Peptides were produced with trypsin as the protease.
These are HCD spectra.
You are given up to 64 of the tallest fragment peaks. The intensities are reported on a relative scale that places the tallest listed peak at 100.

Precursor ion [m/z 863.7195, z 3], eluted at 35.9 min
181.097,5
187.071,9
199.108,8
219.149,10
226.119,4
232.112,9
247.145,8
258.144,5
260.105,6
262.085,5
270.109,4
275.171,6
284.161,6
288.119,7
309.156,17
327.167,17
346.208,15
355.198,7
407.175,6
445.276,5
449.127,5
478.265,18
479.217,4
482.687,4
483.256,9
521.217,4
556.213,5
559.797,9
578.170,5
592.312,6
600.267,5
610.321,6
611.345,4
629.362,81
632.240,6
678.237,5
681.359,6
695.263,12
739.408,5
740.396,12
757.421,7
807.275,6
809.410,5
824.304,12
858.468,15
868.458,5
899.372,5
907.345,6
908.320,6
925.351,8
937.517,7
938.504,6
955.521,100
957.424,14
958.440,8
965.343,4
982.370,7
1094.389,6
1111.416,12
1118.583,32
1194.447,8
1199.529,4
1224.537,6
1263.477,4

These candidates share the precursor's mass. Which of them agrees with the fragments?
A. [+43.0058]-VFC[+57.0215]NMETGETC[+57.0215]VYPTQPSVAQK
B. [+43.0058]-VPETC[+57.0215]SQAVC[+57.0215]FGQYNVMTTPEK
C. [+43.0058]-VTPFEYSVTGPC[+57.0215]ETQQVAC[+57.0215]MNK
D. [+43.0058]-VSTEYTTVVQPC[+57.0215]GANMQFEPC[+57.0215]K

A, sequence [+43.0058]-VFC[+57.0215]NMETGETC[+57.0215]VYPTQPSVAQK.

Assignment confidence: 0.99
Fragment ions:
- 181.097: int(PT-18)
- 187.071: int(GE)
- 199.108: int(PT)
- 226.119: int(QP)
- 232.112: int(C[+57.0215]V-28)
- 258.144: y2-17
- 260.105: int(C[+57.0215]V)
- 262.085: int(TC[+57.0215])
- 270.109: int(ETG-18)
- 275.171: y2
- 284.161: int(PSV)
- 288.119: int(ETG)
- 309.156: int(PTQ-18)
- 327.167: int(PTQ)
- 346.208: y3
- 355.198: int(PSVA)
- 445.276: y4
- 478.265: y9^2+
- 483.256: int(PSVAQ)
- 559.797: y10^2+
- 610.321: int(PTQPSV)
- 611.345: y6-18
- 629.362: y6
- 678.237: b5-17
- 695.263: b5
- 739.408: y7-18
- 740.396: y7-17
- 757.421: y7
- 807.275: b6-17
- 824.304: b6
- 858.468: y8
- 907.345: b7-18
- 908.320: b7-17
- 925.351: b7
- 937.517: y9-18
- 955.521: y9
- 965.343: b8-17
- 982.370: b8
- 1094.389: b9-17
- 1111.416: b9
- 1118.583: y10
- 1194.447: b10-18